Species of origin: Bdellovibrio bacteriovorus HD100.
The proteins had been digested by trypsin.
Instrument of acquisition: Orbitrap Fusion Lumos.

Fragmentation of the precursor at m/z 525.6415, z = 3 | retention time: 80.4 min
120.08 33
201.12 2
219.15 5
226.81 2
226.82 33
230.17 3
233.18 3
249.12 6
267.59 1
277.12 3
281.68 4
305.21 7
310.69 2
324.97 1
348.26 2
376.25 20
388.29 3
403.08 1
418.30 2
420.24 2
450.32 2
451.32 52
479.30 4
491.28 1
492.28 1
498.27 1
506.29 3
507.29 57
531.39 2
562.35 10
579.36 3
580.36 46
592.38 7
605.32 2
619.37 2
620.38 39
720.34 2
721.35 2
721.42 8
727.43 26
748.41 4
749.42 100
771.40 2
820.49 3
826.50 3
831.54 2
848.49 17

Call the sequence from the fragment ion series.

Precursor m/z 525.6415 at 3+ works out to 1573.903 Da neutral mass.

Starting from water plus a proton (19.018), the y series reads from the C-terminus:
y1 451.32: +432.30 = K(+304.21)
y2 580.36: +129.04 = E
y3 727.43: +147.07 = F
y4 826.50: +99.07 = V
Taking the last y ion from MH+ leaves 748.41 = an open gap

b series, read from the N-terminus, beginning at a proton (1.007):
b1 376.25: +375.24 = A with the terminal +304.21
b2 507.29: +131.04 = M
b3 620.38: +113.09 = L/I
b4 749.42: +129.04 = E
b5 848.49: +99.07 = V
Subtract the last b ion from the whole peptide (MH+, less water): 708.41 = an open gap

The peptide assignment is (+304.21)-AMIEVFEK(+304.21), for which the calculated mass is 1573.903 Da. These steps cannot tell L from I.

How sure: secure, 99%
Peaks accounted for:
- 120.08: immonium F
- 249.12: int(FE-CO)
- 277.12: int(FE)
- 281.68: y2-H2O++
- 305.21: cleaved tag
- 348.26: a1
- 376.25: b1
- 451.32: y1
- 479.30: a2
- 507.29: b2
- 562.35: y2-H2O
- 580.36: y2
- 592.38: a3
- 620.38: b3
- 721.42: a4
- 727.43: y3
- 749.42: b4
- 820.49: a5
- 826.50: y4
- 848.49: b5